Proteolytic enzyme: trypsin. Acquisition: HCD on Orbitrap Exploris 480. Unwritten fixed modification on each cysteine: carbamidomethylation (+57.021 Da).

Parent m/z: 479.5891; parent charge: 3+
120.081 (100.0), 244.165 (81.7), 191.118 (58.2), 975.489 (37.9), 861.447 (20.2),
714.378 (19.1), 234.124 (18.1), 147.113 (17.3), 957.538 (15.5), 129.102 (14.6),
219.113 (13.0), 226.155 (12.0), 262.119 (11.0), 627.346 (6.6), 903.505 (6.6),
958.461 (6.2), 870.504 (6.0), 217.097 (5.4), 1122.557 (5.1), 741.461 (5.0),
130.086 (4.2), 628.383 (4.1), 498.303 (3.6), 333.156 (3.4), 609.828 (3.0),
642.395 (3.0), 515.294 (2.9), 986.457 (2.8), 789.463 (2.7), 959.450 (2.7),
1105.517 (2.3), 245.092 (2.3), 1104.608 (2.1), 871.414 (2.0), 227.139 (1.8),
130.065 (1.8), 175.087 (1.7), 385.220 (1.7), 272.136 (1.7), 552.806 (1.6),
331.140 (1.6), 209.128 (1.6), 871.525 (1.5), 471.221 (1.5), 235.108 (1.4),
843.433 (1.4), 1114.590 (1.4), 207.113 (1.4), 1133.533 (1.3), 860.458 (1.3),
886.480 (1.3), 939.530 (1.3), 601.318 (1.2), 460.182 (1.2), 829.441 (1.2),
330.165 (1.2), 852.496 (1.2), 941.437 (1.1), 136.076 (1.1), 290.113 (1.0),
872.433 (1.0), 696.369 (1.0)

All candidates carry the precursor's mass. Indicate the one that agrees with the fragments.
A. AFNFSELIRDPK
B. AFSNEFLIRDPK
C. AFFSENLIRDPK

Choice A (AFNFSELIRDPK).

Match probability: 99%
Fragment matches:
F immonium	120.081
y1-H2O	129.102
y1-NH3	130.086
y1	147.113
a2	191.118
FS-CO internal	207.113
FS-H2O internal	217.097
b2	219.113
y2-H2O	226.155
y2-NH3	227.139
FN-CO internal	234.124
FS internal	235.108
y2	244.165
FN internal	262.119
RD internal	272.136
SEL internal	330.165
b3	333.156
IRD internal	385.220
LIRD internal	498.303
y4	515.294
y9++	552.806
y10-NH3++	601.318
y10++	609.828
y5	628.383
y6	741.461
y7-H2O	852.496
y7	870.504
y8-H2O	939.530
y8	957.538
y9	1104.608